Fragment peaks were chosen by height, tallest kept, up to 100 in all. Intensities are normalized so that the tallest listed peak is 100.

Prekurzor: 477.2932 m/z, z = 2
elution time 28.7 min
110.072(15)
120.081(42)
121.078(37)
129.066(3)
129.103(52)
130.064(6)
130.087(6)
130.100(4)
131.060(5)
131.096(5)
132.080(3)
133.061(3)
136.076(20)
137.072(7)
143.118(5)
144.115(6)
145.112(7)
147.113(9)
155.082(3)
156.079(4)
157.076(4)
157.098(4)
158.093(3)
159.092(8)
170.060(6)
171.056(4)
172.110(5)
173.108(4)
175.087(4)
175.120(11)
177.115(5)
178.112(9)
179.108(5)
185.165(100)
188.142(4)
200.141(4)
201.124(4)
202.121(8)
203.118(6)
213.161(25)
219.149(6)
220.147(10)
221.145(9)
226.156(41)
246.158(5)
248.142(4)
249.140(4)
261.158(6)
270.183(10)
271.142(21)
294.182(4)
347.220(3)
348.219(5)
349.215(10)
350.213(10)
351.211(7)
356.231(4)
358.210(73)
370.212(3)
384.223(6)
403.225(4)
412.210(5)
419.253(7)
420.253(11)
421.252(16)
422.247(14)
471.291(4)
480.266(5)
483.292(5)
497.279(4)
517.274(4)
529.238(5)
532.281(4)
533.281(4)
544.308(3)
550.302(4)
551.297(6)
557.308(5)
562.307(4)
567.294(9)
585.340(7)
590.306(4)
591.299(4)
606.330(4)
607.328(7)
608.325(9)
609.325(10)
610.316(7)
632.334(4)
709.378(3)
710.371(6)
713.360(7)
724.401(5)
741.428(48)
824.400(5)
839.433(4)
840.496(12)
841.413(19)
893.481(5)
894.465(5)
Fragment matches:
133.061  y1 +N
261.158  y2 +K
358.210  y3 +P
471.291  y4 +I
585.340  y5 +N
741.428  y7 +GV
840.496  y8 +V
213.161  b2 +IV
270.183  b3 +G
483.292  b5 +VN
724.401  y7-17
185.165  a2
271.142  internal GVN
370.212  internal VGVN
384.223  internal GVNI
Plausible peptides:
* IVGVNIPKN [near certain]
Modified residues: none
Monoisotopic mass: 952.5706 Da
Intensity explained: 33%

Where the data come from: Species sampled: Arabidopsis thaliana. The study asks how state transitions affect thylakoid protein turnover in Arabidopsis. In vivo 15N labelling was used to measure turnover rates in wild type Col-0 and in stn7-1 and tap38-1 knockout mutants, which are locked in State I and State II respectively. Only two wild-type runs, at labelling time points T0 and T1, are present here. Conditions of this sample: strain: Col-0; genotype: wild type; treatment: 15N metabolic labelling. The peptides result from digestion with trypsin. Peptides were fragmented with HCD and the spectra were recorded on Orbitrap Exploris 240.